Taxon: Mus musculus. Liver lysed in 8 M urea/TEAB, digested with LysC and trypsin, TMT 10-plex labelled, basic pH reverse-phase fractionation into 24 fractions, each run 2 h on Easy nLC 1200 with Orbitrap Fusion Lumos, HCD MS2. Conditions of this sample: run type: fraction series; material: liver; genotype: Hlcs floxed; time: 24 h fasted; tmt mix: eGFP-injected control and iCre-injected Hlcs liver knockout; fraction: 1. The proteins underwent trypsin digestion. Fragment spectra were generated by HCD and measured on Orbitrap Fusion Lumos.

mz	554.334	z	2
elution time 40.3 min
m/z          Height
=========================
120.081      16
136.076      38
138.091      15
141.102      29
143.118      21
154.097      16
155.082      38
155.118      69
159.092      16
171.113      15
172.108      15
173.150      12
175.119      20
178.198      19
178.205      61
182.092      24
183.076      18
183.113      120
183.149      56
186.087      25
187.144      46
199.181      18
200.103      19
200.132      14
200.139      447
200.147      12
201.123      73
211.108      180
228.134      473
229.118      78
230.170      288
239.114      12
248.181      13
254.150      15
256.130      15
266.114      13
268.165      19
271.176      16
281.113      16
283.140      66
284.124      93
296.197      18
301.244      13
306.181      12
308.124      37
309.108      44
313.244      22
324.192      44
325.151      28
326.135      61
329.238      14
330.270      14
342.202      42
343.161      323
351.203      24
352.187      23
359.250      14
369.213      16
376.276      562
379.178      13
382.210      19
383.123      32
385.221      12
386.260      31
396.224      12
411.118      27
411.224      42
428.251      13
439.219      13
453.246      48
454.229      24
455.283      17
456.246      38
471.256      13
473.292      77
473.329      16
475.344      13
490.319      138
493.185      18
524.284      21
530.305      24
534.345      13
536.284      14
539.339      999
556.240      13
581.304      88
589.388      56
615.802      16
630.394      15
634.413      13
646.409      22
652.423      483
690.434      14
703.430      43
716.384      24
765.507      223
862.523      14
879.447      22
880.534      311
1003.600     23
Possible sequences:
1. NLDLLYK[TMT6plex] | firm
Modified residues: a TMT 6/10/11-plex tag on K7 | Matched intensity: 68% | Bond coverage: 5 of 6 | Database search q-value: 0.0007 | From protein: Cytoplasmic dynein 1 light intermediate chain 2 (Dync1li2, Q6PDL0) | Residues: 279-285 | Residues the ladder does not order: N1-L2
Fragment ions:
  136.076 immonium Y
  200.139 a2
  201.123 int. LD-CO
  211.108 b2-NH3
  228.134 b2
  229.118 int. LD
  230.170 cleaved tag
  325.151 b3-H2O
  326.135 b3-NH3
  342.202 int. LDL
  343.161 b3
  359.250 y1-NH3
  376.276 y1
  428.251 a4
  439.219 b4-NH3
  456.246 b4
  539.339 y2
  634.413 y3-H2O
  652.423 y3
  765.507 y4
  862.523 y5-H2O
  880.534 y5